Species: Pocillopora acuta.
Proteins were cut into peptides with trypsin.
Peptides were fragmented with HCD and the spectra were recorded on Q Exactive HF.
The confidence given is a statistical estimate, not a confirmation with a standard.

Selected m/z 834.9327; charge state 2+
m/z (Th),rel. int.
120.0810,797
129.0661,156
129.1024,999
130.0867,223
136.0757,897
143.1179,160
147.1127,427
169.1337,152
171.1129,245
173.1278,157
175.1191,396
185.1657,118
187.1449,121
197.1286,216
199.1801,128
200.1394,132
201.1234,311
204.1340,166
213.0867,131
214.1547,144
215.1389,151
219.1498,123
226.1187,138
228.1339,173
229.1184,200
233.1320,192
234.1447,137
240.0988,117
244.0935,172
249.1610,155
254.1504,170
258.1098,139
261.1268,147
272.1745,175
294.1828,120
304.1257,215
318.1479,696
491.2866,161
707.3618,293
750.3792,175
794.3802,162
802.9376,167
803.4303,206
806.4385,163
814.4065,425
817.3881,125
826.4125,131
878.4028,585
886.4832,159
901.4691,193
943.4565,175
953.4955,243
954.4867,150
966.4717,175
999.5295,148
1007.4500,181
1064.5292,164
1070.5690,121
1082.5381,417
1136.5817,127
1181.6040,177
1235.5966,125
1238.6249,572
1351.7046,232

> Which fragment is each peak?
[(120.0810, "imm(F)"), (129.1024, "y1-H2O+"), (130.0867, "y1-NH3+"), (143.1179, "a2+"), (147.1127, "y1+"), (171.1129, "b2+"), (234.1447, "y2+"), (254.1504, "b3-CH4SO+"), (318.1479, "b3+"), (491.2866, "y4+"), (707.3618, "y6+"), (826.4125, "precursor-NH3++"), (953.4955, "y8+"), (1064.5292, "y9-H2O+"), (1082.5381, "y9+"), (1181.6040, "y10+"), (1238.6249, "y11+"), (1351.7046, "y12+")]

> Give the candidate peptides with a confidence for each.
{"GLM[Oxidation]IGVEFVTDKESK": "confident, 99%"}

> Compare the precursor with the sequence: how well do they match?
Calculated m/z: 834.9293; error: +4.1 ppm.

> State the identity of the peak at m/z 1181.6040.
The ion observed at m/z 1181.6040 is y10+. It represents the last 10 residues (VEFVTDKESK), charge 1+.